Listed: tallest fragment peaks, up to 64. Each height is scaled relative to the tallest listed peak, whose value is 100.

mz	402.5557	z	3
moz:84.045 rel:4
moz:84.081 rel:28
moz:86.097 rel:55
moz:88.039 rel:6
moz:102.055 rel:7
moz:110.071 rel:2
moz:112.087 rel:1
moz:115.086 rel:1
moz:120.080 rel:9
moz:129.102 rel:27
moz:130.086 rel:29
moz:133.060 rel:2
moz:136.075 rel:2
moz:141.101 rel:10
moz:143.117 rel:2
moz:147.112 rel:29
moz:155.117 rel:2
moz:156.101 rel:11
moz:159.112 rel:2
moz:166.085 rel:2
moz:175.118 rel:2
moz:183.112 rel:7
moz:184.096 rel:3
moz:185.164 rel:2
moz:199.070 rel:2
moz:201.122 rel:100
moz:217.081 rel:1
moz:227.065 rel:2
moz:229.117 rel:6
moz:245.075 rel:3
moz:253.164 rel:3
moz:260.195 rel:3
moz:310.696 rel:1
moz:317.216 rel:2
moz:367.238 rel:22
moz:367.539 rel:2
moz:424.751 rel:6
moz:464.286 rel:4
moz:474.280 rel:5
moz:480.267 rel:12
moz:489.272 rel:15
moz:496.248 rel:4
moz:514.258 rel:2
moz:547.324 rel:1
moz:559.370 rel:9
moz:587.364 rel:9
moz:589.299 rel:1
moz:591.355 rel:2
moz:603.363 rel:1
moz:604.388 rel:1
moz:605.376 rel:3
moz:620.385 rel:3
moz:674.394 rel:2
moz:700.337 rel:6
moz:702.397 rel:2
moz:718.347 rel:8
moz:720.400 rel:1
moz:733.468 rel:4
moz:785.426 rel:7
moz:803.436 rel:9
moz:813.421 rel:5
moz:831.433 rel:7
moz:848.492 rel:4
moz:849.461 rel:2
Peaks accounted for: 147.112 = y1; 260.195 = y2; 317.216 = y3; 159.112 = y3 2+; 464.286 = y4; 620.385 = y5; 310.696 = y5 2+; 733.468 = y6; 367.238 = y6 2+; 848.492 = y7; 424.751 = y7 2+; 489.272 = y8 2+; 229.117 = b2; 129.102 = y1-H2O; 130.086 = y1-NH3; 603.363 = y5-NH3; 480.267 = y8-H2O 2+; 88.039 = a1; 201.122 = a2; 217.081 = internal ED-CO; 227.065 = internal ED-H2O; 245.075 = internal ED; 474.280 = internal LRFG; 514.258 = internal EDLR; 84.045 = immonium E-H2O; 84.081 = immonium K-NH3; 86.097 = immonium L/I; 102.055 = immonium E; 112.087 = immonium R-NH3; 120.080 = immonium F
ID: DIEDLRFGLK (99%)
PTMs: none; Elemental formula: C54H88N14O17; Precursor error: +0.1 ppm; Share of listed intensity explained: 75%; Cleavages seen: 8 of 9; Order not fixed by the main ion series: D1-I2

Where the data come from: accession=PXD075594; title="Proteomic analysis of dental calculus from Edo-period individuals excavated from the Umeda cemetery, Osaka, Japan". Calculus (<10 mg) decalcified with EDTA (Tryps-IN protocol); EDTA supernatant and washed pellet fractions digested with trypsin and Lys-C, C18 StageTip cleanup; LC-MS/MS on Orbitrap Q Exactive Plus. Conditions of this sample: organism: Homo sapiens; material: dental calculus (archaeological). The peptides come from proteins digested with trypsin. Fragmentation by HCD; spectra measured on Q Exactive Plus.